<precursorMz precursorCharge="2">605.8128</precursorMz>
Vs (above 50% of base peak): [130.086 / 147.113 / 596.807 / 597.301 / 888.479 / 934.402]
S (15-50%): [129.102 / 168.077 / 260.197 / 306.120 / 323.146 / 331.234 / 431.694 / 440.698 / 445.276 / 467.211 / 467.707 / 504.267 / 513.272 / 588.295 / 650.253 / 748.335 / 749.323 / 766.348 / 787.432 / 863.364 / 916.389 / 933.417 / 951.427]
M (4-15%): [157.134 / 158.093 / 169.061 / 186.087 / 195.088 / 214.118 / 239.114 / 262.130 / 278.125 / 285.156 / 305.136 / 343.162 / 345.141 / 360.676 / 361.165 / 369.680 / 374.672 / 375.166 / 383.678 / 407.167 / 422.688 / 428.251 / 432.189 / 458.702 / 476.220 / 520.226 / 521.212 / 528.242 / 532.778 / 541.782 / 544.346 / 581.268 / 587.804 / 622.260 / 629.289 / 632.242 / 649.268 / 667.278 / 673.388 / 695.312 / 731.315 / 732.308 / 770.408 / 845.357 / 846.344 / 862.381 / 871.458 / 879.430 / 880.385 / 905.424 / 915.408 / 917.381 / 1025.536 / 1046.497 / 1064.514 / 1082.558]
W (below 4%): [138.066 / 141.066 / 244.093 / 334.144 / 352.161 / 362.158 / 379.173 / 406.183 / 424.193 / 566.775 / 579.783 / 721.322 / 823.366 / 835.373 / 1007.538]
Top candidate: QGHTNEVNAIK
Reliability: 99%
Mods: none; Molecular formula: C50H83N17O18; Calculated monoisotopic mass: 1209.6102 Da; Matched intensity: 83%; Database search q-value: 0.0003; Source protein: F-box-like/WD repeat-containing protein TBL1XR1 (LOC113492719, A0A7E5VCX7); Residues: 337-347; Protein's organism: Trichoplusia ni; Observed mass: 1209.611 Da; Order not shown by the fragments: none
Annotation: 147.113 [y_1+ +K], 260.197 [y_2+ +I], 331.234 [y_3+ +A], 445.276 [y_4+ +N], 544.346 [y_5+ +V], 673.388 [y_6+ +E], 787.432 [y_7+ +N], 888.479 [y_8+ +T], 1025.536 [y_9+ +H], 513.272 [y_9++], 1082.558 [y_10+ +G], 541.782 [y_10++], 186.087 [b_2+ +QG], 323.146 [b_3+ +H], 424.193 [b_4+ +T], 667.278 [b_6+ +NE], 334.144 [b_6++], 766.348 [b_7+ +V], 383.678 [b_7++], 880.385 [b_8+ +N], 440.698 [b_8++], 951.427 [b_9+ +A], 476.220 [b_9++], 1064.514 [b_10+ +I], 129.102 [y_1-H2O+], 130.086 [y_1-NH3+], 428.251 [y_4-NH3+], 770.408 [y_7-NH3+], 871.458 [y_8-NH3+], 504.267 [y_9-H2O++], 532.778 [y_10-H2O++], 168.077 [b_2-H2O+], 169.061 [b_2-NH3+], 305.136 [b_3-H2O+], 306.120 [b_3-NH3+], 406.183 [b_4-H2O+], 407.167 [b_4-NH3+], 520.226 [b_5-H2O+], 521.212 [b_5-NH3+], 649.268 [b_6-H2O+], 650.253 [b_6-NH3+], 748.335 [b_7-H2O+], 749.323 [b_7-NH3+], 374.672 [b_7-H2O++], 375.166 [b_7-NH3++], 862.381 [b_8-H2O+], 863.364 [b_8-NH3+], 431.694 [b_8-H2O++], 432.189 [b_8-NH3++], 933.417 [b_9-H2O+], 934.402 [b_9-NH3+], 467.211 [b_9-H2O++], 467.707 [b_9-NH3++], 1046.497 [b_10-H2O+], 158.093 [a_2+], 596.807 [precursor-H2O++], 597.301 [precursor-NH3++], 195.088 [internal GH], 214.118 [internal VN], 239.114 [internal HT], 244.093 [internal NE], 285.156 [internal VNA], 343.162 [internal NEV], 345.141 [internal TNE]

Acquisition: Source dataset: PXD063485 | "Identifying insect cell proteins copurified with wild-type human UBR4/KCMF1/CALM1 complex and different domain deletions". The analysed material came from Trichoplusia ni. Human UBR4/KCMF1/CALM1 E4 ubiquitin ligase complexes (wild type and deletions of the KCMF1 ZZ-DZB domain, the UBR4 BS2 domain or the UBR4 UBL domain) were purified from insect cells. LC-MS identified insect proteins that copurify with the complexes, looking for proteins lost on domain deletion. Digests with three proteases were used to map the native N-termini of the copurified proteins. Each run is a combined search result covering several complex variants. Complexes overexpressed in High Five cells, purified by HisTrap and size-exclusion chromatography; in-solution urea denaturation, DTT/IAA, digestion with trypsin, LysC or AspN (semi-specific N-terminal search); Orbitrap Exploris 480. Sample details: strain: High Five cells; material: purified recombinant human UBR4/KCMF1/CALM1 complex with copurified insect proteins; extract: HisTrap affinity and size-exclusion purification. Protease for the digest: trypsin. Which instrument and fragmentation? Orbitrap Exploris 480 and HCD.